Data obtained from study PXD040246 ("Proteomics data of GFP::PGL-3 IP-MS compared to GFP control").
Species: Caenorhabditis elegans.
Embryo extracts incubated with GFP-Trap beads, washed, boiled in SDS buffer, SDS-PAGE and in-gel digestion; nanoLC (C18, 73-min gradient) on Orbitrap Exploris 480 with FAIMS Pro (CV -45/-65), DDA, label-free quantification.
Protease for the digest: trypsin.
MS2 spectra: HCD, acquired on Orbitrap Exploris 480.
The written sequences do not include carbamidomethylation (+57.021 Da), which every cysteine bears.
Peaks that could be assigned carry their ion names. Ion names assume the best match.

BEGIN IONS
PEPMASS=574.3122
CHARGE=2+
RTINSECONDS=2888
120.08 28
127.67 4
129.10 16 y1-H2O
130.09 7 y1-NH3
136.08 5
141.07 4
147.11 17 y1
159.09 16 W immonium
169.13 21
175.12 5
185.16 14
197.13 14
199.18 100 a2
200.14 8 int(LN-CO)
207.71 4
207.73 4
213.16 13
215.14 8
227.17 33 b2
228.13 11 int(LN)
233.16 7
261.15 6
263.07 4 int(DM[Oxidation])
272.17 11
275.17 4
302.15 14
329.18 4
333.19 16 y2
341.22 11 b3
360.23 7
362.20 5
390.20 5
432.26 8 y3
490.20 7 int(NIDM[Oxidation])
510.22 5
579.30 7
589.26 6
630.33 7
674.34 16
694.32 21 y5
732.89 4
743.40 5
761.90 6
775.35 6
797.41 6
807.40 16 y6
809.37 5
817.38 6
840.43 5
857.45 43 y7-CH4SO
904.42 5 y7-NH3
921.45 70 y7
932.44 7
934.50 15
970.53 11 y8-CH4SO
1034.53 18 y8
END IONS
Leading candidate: ILNIDM[Oxidation]VWK [confident, 99%]
Modified residues: oxidation on M6 | Precursor error: -0.8 ppm | Explained intensity: 60% | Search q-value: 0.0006 | Protein: HTH OST-type domain-containing protein (lotr-1, A5Z2T6) | Neutral mass: 1146.610 Da | Residues whose order the peaks leave open: D5-M6